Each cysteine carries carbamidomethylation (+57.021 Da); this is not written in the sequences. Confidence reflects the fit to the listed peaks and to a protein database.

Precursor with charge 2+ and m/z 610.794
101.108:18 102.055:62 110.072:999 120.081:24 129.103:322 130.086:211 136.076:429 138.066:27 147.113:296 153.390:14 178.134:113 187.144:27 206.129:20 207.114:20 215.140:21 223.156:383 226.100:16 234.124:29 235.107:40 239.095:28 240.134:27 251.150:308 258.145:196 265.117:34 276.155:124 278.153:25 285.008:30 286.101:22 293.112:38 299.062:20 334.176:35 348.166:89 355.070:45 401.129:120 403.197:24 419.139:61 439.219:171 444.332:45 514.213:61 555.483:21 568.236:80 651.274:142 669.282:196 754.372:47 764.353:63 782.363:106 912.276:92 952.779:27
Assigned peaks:
110.07	H immonium
136.08	Y immonium
223.16	a2
129.10	y1-H2O
251.15	b2
147.11	y1
130.09	y1-NH3
258.15	y2-H2O
669.28	b6
439.22	y3
651.27	b6-H2O
276.16	y2
782.36	b7
348.17	b3-H2O
568.24	b5
764.35	b7-H2O
102.06	E immonium
419.14	DSDT internal
754.37	a7
293.11	YE internal
265.12	YE-CO internal
187.14	TI-CO internal
215.14	TI internal
101.11	K immonium
Possible identities:
1. HLDSDTIYEK (99%)
PTMs: none; Theoretical neutral mass: 1219.5721 Da; Share of listed intensity explained: 83%; Cleavages seen: 6 of 9; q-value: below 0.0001; Protein match: Peptide chain release factor 2 (prfB, A0AAE6ITZ0); Neutral mass: 1219.573 Da; Residues whose order the peaks leave open: H1-L2, D3-D5

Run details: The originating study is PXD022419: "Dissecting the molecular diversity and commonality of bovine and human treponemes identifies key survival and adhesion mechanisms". Experimental condition: material: cell pellet. Enzyme used for proteolysis: trypsin. Spectrometer: Q Exactive.